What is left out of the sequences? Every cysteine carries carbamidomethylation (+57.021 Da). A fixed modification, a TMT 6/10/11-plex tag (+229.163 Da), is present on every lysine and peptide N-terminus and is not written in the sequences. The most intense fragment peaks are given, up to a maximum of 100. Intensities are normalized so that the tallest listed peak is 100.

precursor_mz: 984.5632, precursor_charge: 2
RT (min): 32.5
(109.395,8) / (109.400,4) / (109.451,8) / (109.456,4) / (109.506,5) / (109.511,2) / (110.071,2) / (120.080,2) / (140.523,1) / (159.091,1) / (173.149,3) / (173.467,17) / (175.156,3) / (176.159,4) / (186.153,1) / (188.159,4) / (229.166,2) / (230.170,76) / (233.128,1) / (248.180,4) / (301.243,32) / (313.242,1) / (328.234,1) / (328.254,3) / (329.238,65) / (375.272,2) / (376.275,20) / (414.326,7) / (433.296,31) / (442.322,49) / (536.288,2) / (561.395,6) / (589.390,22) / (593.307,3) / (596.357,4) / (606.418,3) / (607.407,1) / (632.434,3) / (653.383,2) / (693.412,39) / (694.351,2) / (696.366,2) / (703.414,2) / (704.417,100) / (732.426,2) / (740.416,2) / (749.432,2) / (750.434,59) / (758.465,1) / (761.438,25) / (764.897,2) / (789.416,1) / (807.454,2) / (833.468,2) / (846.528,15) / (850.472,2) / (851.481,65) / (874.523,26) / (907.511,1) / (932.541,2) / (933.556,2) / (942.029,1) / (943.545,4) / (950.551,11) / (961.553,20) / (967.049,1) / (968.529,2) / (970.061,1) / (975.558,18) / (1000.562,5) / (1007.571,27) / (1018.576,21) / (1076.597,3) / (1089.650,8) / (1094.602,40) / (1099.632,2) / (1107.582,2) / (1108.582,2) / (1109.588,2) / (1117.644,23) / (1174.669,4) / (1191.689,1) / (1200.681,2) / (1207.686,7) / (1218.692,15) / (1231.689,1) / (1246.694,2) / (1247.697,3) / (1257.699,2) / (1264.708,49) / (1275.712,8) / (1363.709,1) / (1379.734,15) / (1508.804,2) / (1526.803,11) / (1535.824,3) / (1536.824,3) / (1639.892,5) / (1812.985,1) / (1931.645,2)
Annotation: {"y(1)": 376.275, "y(2)": 433.296, "y(3)": 596.357, "y(4)": 693.412, "y(5)": 750.434, "y(6)": 851.481, "y(7)": 950.551, "y(8)": 1007.571, "y(9)": 1094.602, "y(10)": 1207.686, "y(11)": 1264.708, "y(12)": 1379.734, "y(13)": 1526.803, "y(14)": 1639.892, "b(1)": 329.238, "b(2)": 442.322, "b(3)": 589.390, "b(4)": 704.417, "b(5)": 761.438, "b(6)": 874.523, "b(7)": 961.553, "b(8)": 1018.576, "b(9)": 1117.644, "b(10)": 1218.692, "b(11)": 1275.712, "b(13)": 1535.824, "y(6)-H2O": 833.468, "y(7)-H2O": 932.541, "y(9)-H2O": 1076.597, "y(11)-H2O": 1246.694, "y(13)-H2O": 1508.804, "b(7)-H2O": 943.545, "b(8)-H2O": 1000.562, "b(9)-H2O": 1099.632, "b(10)-H2O": 1200.681, "b(11)-H2O": 1257.699, "a(1)": 301.243, "a(2)": 414.326, "a(3)": 561.395, "a(6)": 846.528, "a(7)": 933.556, "a(9)": 1089.650, "parent-H2O++": 975.558, "immonium F": 120.080, "tag ion": 230.170, "y(11)-H2O isotope": 1247.697, "b(13) isotope": 1536.824}
Ranked matches: {"VLFDGLSGVTGPYGK": "confident, 99%"}
PTMs: only the fixed ones; Calculated monoisotopic mass: 1967.1134 Da; Explained intensity: 87%; Bond coverage: 14 of 14; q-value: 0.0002; Protein match: Phosphoglucomutase (CTHT_0010310, G0S0K2); Residues: 211-225; Species: Chaetomium thermophilum; Order not fixed by the main ion series: none

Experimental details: The sample is from Thermochaetoides thermophila. Sample conditions: strain: CGMCC 3.17990; material: mycelium; medium: CCM medium; time: 3 days growth; temperature: 30, 50 and 55 °C mixed in one TMT set; fraction: 3. The enzyme used for digestion was trypsin. Spectra were recorded on Q Exactive Plus using HCD fragmentation.